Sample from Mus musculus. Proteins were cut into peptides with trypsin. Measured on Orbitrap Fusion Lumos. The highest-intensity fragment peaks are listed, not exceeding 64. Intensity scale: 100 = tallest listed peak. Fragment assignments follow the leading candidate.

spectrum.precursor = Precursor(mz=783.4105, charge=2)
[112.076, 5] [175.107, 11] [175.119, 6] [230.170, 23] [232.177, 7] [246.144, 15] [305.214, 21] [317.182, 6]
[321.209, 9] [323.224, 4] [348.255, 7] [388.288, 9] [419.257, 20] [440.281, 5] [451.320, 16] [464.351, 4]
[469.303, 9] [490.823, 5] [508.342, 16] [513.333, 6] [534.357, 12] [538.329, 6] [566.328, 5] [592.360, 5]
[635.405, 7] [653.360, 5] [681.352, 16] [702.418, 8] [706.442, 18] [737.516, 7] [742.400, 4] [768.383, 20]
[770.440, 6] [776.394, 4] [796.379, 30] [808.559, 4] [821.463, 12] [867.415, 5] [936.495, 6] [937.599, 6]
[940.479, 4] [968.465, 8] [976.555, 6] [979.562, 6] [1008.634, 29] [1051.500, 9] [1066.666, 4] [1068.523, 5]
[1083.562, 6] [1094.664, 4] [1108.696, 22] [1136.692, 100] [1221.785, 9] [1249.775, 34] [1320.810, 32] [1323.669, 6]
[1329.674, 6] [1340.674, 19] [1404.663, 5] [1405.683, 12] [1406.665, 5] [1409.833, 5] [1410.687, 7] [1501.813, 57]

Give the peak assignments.
y1 +K(tmtpro) = 451.320; y4 +ATM(ox) = 770.440; b1 +(tmtpro)-N = 419.257; b2 +F = 566.328; b3 +D = 681.352; b4 +D = 796.379; b5 +A = 867.415; b6 +T = 968.465; y2-CH4SO = 534.357; y3-CH4SO = 635.405; y4-CH4SO = 706.442; y5-CH4SO = 821.463; y6-CH4SO = 936.495; y7-CH4SO = 1083.562; b7-CH4SO = 1051.500; a2 = 538.329; a3 = 653.360; a4 = 768.383; whole tag = 305.214

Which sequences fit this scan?
(tmtpro)-NFDDATM(ox)K(tmtpro) - 99%

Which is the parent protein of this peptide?
Calponin-2 (Cnn2, Q08093), residues 153 to 160.

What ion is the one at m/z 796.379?
m/z 796.379 is due to b4, that is, the first 4 residues (NFDD), charge 1+.

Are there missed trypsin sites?
None present.